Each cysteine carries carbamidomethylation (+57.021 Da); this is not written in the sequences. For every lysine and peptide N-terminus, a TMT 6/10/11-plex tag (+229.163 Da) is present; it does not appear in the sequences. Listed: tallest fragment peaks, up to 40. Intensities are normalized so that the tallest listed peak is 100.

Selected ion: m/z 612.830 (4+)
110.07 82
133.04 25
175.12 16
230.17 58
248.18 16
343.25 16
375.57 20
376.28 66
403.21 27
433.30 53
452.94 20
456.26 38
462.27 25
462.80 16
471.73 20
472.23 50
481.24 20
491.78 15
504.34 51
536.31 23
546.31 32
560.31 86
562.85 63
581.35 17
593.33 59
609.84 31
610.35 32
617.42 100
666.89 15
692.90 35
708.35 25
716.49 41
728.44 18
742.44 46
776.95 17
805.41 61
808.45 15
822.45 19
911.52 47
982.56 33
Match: IHTGEKPYVCPDCGK [99%]
Theoretical neutral mass: 2447.2910 Da | Matched intensity: 47% | Bonds covered: 9 of 14 | Taxon: Rattus norvegicus | Neutral mass: 2447.291 Da | Order not shown by the fragments: H2-K6, P7-Y8
Fragment annotation:
ion	m/z
H immonium	110.07
C(cam) immonium	133.04
whole tag	230.17
b1	343.25
b6+++	375.57
y1	376.28
y5++	403.21
y2	433.30
b8+++	462.27
b6++	562.85
y3	593.33
b8++	692.90
y4	708.35
b9++	742.44
y5	805.41
b10++	822.45
Probable second peptide in the scan: RIEPADAHVLQK (3+, m/z 612.37): y2 504.34, y3 617.42, y4 716.49, b6 911.52, b7 982.56

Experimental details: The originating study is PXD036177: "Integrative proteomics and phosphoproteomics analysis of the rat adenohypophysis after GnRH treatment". Source organism: Rattus norvegicus. Recorded for this sample: material: adenohypophysis; multiplexed conditions: negative control and GnRH (gonadorelin) treated. Proteolysis was carried out with trypsin. MS/MS on Q Exactive HF, fragmentation by HCD.